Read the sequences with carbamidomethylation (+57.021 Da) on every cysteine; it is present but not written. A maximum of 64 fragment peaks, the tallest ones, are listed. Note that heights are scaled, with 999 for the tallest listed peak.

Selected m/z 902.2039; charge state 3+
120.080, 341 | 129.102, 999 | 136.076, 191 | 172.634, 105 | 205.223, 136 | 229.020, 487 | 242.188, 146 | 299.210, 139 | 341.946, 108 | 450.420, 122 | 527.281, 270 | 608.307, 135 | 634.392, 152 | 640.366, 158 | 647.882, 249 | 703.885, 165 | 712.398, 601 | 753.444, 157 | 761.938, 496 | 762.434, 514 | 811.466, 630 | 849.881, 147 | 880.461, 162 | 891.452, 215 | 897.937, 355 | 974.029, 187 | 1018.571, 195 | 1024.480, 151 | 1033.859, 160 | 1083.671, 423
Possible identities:
* KLTIQNRQAQIEVVPSASALIIKAL (tentative, 60%)
* something unlisted (tentative, 40%)
Matched peaks: 811.466 is b14^2+, 712.398 is b12^2+, 762.434 is b13^2+ isotope, 761.938 is b13^2+, 1083.671 is y11, 527.281 is int. PSASAL, 647.882 is b11^2+, 974.029 is b18-NH3^2+, 703.885 is b12-NH3^2+, 242.188 is b2

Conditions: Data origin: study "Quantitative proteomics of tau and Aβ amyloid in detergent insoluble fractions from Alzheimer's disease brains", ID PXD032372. The sample derives from Homo sapiens. Experimental condition: material: frontal cortex; clinical group: Alzheimer's disease. Digested with Lys-N. Fragment spectra were generated by HCD and measured on Orbitrap Eclipse.